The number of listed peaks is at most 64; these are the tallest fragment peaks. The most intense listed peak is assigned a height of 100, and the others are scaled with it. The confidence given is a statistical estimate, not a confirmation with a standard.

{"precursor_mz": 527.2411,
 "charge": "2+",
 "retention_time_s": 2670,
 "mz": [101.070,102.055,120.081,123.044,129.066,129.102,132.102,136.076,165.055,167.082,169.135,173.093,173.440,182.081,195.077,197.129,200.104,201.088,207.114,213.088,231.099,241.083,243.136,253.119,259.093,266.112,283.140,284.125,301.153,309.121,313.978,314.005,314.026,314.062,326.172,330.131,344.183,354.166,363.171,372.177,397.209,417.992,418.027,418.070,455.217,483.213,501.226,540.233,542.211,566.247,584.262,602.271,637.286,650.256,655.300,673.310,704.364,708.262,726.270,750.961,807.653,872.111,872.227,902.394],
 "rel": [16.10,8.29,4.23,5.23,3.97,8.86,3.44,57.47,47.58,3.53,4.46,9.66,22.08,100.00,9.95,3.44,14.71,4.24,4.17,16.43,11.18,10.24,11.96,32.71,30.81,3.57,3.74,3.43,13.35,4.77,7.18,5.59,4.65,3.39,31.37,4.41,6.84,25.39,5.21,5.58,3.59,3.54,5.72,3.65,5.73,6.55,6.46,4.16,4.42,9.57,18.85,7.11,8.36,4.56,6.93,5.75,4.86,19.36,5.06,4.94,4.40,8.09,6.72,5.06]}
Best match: EEIETAQAY
Posterior probability: 99%
Other possibilities: nothing close
Molecular formula: C45H68N10O19
Monoisotopic mass: 1052.4662 Da
Precursor mass error: +1.4 ppm
Matched intensity: 56%
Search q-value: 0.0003
Neutral mass: 1052.468 Da
Order not fixed by the main ion series: none
Annotated peaks:
101.070 imm(Q)
102.055 a1
136.076 imm(Y)
173.093 internal-TA
182.081 y1
200.104 internal-AQ
231.099 a2
241.083 b2-18
243.136 internal-EI
253.119 y2
259.093 b2
283.140 internal-TAQ-18
301.153 internal-TAQ
344.183 a3
354.166 b3-18
372.177 b3
483.213 b4-18
501.226 b4
584.262 b5-18
602.271 b5
655.300 b6-18
673.310 b6

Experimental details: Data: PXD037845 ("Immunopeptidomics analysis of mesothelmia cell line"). This sample is of Homo sapiens origin. Note that the peptides were measured with no protease digestion. The instrument used was Orbitrap Fusion.